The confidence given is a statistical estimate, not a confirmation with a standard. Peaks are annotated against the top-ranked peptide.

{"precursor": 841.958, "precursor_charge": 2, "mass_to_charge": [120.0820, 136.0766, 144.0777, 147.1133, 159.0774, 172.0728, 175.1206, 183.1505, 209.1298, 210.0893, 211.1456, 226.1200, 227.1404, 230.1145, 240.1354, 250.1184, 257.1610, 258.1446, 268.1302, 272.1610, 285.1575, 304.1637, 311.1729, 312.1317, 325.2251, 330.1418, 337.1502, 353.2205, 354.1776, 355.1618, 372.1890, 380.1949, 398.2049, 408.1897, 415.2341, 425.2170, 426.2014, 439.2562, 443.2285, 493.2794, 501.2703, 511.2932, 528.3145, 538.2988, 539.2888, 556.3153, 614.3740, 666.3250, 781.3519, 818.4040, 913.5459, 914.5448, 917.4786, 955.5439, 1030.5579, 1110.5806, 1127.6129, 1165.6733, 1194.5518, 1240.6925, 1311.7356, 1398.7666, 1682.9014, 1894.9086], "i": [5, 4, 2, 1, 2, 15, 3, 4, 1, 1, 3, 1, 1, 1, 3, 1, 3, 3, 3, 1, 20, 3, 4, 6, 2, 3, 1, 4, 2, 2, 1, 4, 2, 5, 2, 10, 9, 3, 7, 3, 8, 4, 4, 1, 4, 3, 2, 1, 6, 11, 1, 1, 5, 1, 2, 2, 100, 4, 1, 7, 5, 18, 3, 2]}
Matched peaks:
a2: 144.0777
internal-SA: 159.0774
b2: 172.0728
y1: 175.1206
internal-LP-CO: 183.1505
internal-LP: 211.1456
internal-GIS-H2O: 240.1354
a3: 257.1610
internal-GIS: 258.1446
b3-NH3: 268.1302
internal-ISA: 272.1610
b3: 285.1575
y2: 304.1637
b4-H2O: 354.1776
b4-NH3: 355.1618
b4: 372.1890
a5: 415.2341
b5-H2O: 425.2170
b5-NH3: 426.2014
b5: 443.2285
a6: 528.3145
b6-H2O: 538.2988
b6-NH3: 539.2888
b6: 556.3153
y7: 818.4040
y8: 917.4786
y9: 1030.5579
y10-NH3: 1110.5806
y10: 1127.6129
y11: 1240.6925
y12: 1311.7356
y13: 1398.7666
Proposed sequence: NGISALPLVGNLTEER [high]
Calculated monoisotopic mass: 1681.8999 Da
Explained intensity: 75%
Bonds covered: 10 of 15
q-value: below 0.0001
Protein: Blue-light photoreceptor (pfyP, O34627)
Protein positions: 155-170
Protein's organism: Bacillus subtilis
Residues the ladder does not order: N1-G2, G10-E14

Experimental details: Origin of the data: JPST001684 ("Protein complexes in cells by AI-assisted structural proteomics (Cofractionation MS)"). Organism of origin: Bacillus subtilis subsp. subtilis str. 168. Digestion of the proteins employed trypsin. Analysis was carried out on Q Exactive.